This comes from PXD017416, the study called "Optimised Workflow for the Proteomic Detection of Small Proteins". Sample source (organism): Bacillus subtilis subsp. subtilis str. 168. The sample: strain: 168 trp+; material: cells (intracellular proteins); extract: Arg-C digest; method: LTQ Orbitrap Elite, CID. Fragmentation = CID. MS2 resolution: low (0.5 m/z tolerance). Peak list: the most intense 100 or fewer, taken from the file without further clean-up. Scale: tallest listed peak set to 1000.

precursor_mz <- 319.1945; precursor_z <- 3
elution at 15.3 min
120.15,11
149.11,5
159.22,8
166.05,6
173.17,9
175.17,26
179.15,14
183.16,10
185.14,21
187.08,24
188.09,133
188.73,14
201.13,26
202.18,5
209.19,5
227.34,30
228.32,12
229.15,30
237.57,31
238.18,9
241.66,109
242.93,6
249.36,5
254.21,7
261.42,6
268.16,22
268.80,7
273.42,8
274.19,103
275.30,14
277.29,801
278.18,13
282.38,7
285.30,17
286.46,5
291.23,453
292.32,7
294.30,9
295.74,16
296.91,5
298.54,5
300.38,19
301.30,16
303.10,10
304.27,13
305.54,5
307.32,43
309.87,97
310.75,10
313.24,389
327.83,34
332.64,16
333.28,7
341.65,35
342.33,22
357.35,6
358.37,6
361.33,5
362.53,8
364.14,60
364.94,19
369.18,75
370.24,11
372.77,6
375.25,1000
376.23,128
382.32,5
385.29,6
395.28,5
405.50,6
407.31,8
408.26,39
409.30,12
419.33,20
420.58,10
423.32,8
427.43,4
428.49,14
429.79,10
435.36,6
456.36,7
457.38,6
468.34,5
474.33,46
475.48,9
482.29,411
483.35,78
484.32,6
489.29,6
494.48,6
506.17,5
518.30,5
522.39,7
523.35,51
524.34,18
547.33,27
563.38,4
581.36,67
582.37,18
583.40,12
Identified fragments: 175.17 y1 +R | 274.19 y2 +V | 375.25 y3 +T | 188.09 y3++ | 474.33 y4 +V | 237.57 y4++ | 369.18 b3 +PRD | 185.14 b3++ | 482.29 b4 +L | 241.66 b4++ | 581.36 b5 +V | 291.23 b5++ | 341.65 b6++ +T | 313.24 parent-H2O+++ | 370.24 b3 isotope | 376.23 y3 isotope | 475.48 y4 isotope | 483.35 b4 isotope | 582.37 b5 isotope
Potential peptides:
1. PRDLVTVR (99%)
Monoisotopic mass: 954.5611 Da
Precursor mass error: +0.6 ppm
Share of listed intensity explained: 62%
Backbone bonds with an ion: 5 of 7
Source protein: Aconitate hydratase A (citB, P09339)
Position in protein: 859-866
Organism: Bacillus subtilis
Residues whose order the peaks leave open: P1-D3